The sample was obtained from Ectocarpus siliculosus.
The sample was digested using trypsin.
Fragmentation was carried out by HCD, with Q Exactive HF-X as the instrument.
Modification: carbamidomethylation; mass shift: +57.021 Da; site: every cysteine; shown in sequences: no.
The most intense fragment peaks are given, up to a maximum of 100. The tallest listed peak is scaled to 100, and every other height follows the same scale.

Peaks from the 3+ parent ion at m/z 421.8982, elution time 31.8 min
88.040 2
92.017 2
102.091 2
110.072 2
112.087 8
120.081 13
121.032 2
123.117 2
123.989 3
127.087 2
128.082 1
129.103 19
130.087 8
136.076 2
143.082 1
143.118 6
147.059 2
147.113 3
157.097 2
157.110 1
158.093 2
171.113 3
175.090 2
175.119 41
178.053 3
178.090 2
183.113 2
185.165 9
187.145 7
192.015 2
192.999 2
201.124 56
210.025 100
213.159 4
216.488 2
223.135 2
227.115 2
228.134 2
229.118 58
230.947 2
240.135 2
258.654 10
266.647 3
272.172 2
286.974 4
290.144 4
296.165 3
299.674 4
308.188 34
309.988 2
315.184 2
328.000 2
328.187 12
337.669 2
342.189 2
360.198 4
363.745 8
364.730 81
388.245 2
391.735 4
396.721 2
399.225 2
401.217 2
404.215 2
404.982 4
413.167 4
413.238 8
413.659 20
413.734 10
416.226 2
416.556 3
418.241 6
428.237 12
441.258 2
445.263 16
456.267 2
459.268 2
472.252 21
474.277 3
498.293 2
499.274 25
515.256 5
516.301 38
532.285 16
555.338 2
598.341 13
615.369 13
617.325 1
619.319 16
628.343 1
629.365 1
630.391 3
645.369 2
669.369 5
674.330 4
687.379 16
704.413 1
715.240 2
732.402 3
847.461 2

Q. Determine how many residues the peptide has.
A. It has 10 residues.

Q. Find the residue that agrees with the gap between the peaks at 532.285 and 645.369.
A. For a gap of 113.084, the match is leucine or isoleucine (L/I), with residue mass 113.084.

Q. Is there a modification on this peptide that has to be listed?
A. No reportable modification.

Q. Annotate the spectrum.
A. imm D = 88.040, imm R-NH3 = 112.087, imm F = 120.081, y1-H2O = 157.110, y1-NH3 = 158.093, y1 = 175.119, b2-NH3 = 227.115, y4^2 = 266.647, y2 = 290.144, y6^2 = 396.721, y3-NH3 = 401.217, prec-NH3^3 = 416.226, prec-NH3^3 iso1 = 416.556, y3 = 418.241, b4 = 472.252, y4-NH3 = 515.256, y4 = 532.285, b5 = 619.319, y5-NH3 = 628.343, y5 = 645.369, a6 = 704.413, b6 = 732.402

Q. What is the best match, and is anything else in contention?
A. SRIDFLNKDR (confident)

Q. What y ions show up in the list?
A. y1, y2, y3, y4, y5 and y6.

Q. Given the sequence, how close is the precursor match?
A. Computed m/z 421.8983, giving -0.3 ppm error.

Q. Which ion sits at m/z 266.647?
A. That's y4^2 at m/z 266.647, in other words the last 4 residues (NKDR), charge 2+.

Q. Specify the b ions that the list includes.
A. b4, b5 and b6.